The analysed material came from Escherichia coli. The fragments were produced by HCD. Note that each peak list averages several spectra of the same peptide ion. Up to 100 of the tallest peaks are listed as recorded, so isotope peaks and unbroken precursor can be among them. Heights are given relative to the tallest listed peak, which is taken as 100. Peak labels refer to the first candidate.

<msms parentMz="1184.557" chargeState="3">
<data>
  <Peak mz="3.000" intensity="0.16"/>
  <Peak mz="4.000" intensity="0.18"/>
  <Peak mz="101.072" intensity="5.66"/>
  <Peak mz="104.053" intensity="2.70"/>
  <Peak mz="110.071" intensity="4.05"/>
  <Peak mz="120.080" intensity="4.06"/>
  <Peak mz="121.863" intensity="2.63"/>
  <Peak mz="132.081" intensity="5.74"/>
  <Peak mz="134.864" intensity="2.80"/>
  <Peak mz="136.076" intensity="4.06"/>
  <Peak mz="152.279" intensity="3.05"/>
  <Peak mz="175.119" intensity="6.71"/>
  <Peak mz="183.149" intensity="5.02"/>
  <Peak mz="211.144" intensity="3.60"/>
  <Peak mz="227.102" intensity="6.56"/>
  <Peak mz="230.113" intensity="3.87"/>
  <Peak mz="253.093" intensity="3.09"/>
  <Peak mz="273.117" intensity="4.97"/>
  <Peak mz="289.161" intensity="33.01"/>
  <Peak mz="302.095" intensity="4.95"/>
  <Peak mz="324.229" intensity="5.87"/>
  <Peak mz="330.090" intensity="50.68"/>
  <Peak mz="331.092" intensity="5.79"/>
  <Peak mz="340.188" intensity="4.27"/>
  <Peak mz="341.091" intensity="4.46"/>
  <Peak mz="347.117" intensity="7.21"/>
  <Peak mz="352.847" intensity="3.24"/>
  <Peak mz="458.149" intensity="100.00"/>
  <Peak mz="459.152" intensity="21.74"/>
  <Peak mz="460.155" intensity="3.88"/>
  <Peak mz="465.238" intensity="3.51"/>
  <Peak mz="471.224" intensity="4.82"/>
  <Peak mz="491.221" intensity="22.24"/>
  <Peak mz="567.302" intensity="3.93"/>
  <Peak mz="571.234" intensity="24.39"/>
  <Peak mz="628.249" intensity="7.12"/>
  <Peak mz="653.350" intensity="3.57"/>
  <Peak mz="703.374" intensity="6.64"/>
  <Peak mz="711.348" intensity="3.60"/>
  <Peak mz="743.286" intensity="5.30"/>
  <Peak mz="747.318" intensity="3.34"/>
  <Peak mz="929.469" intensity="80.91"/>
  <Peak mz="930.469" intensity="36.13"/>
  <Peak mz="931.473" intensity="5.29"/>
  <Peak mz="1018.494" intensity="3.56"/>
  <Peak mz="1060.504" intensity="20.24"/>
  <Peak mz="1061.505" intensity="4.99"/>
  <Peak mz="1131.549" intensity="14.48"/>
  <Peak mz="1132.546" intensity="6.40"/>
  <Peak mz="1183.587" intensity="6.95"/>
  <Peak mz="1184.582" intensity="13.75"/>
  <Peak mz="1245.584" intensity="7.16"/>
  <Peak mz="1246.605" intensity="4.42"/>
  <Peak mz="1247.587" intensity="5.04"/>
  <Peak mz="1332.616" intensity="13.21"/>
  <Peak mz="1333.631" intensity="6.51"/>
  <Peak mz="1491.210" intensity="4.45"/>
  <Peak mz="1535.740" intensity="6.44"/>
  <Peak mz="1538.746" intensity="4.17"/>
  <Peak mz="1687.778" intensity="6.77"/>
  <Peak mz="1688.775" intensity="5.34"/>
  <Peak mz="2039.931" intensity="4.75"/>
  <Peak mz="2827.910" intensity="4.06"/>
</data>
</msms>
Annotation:
458.149	b3
929.469	y9
330.090	b2
930.469	y9 isotope
289.161	y3
571.234	b4
491.221	y5
459.152	b3 isotope
1060.504	y10
1131.549	y11
628.249	b5
175.119	y1
703.374	y7
227.102	int(PE)
1132.546	y11 isotope
324.229	int(PIL)
331.092	b2 isotope
101.072	Imm-Q
743.286	b6
931.473	y9 2nd isotope
183.149	int(PI-CO)
1061.505	y10 isotope
302.095	a2
471.224	int(MPEL)
2039.931	y21
1491.210	y30^2+
340.188	int(PEL)
1538.746	y31-H2O^2+
120.080	Imm-F
110.071	Imm-H
460.155	b3 2nd isotope
211.144	int(PI)
465.238	y9^2+
253.093	int(HD)
104.053	Imm-M
Proposed peptide: C(pyrocam)WQLGDAN(deam)PILFIHDVGAGGLSN(deam)AMPELVSDGGR (fairly high, 90%)
Mods: cyclised carbamidomethylation on C1, deamidation on N8 and deamidation on N23; Monoisotopic mass: 3550.6497 Da; Protein's organism: Escherichia coli